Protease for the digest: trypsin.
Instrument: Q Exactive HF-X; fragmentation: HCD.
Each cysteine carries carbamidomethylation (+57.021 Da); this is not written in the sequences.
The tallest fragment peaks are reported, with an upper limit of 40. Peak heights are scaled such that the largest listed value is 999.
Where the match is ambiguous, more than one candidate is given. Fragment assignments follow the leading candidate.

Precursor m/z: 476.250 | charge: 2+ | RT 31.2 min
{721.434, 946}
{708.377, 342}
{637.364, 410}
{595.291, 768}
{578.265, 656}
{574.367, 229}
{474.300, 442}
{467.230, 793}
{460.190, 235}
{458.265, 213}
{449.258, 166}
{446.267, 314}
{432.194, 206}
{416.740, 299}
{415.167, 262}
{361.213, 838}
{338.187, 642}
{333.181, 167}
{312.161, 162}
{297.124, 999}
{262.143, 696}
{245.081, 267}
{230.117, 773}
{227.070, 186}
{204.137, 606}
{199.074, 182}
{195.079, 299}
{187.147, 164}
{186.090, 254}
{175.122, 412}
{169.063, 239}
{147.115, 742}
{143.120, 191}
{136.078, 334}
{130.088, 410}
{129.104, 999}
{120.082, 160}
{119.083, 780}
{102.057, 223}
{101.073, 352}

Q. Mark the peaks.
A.
101.073 immonium Q
102.057 a1
129.104 y1-18
130.088 y1-17
136.078 immonium Y
147.115 y1
169.063 b2-18
262.143 y2
297.124 b3-18
361.213 y3
460.190 b4-18
474.300 y4
637.364 y5

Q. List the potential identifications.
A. EGQYIVDK
Certainty: 0.99

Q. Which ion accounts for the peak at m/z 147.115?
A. m/z 147.115 represents y1, namely the last residue (K), charge 1+.

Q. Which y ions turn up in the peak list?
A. y1, y2, y3, y4 and y5.